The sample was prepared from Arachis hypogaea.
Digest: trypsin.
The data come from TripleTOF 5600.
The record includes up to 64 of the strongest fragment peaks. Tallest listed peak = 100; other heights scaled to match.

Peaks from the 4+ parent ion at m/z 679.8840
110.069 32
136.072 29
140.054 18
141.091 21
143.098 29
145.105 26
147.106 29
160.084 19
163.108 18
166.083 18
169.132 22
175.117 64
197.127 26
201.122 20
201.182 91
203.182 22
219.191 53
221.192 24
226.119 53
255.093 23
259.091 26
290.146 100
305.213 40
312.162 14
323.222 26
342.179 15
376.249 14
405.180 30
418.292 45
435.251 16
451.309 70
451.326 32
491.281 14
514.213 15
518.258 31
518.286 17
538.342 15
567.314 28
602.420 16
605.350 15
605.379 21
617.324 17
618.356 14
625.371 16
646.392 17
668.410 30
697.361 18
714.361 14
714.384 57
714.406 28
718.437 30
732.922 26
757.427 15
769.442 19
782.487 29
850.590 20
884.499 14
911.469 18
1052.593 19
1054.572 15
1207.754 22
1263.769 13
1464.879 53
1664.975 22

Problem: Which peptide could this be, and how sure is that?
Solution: [iTRAQ8plex]-IK[iTRAQ8plex]LEDGAEVTPQIPVLN[Deamidated]DR
Conf.: near certain, 99%

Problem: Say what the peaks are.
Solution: y1 (175.12), y2 (290.15), cleaved tag (305.21), y3 (405.18), b1 (418.29), y4 (518.26), y9-NH3²⁺ (518.29), b4-NH3²⁺ (538.34), y5 (617.32), b7²⁺ (668.41), y6-NH3 (697.36), y6 (714.38), b8²⁺ (732.92), b2 (850.59), y9 (1052.59), b5 (1207.75), b8 (1464.88), b10 (1664.98)

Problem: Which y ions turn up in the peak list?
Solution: y1, y2, y3, y4, y5, y6 and y9.

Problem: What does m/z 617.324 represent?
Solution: The peak at m/z 617.324 comes from y5, that is, the last 5 residues (VLNDR), charge 1+.

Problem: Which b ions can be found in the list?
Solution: b1, b2, b5, b7, b8 and b10.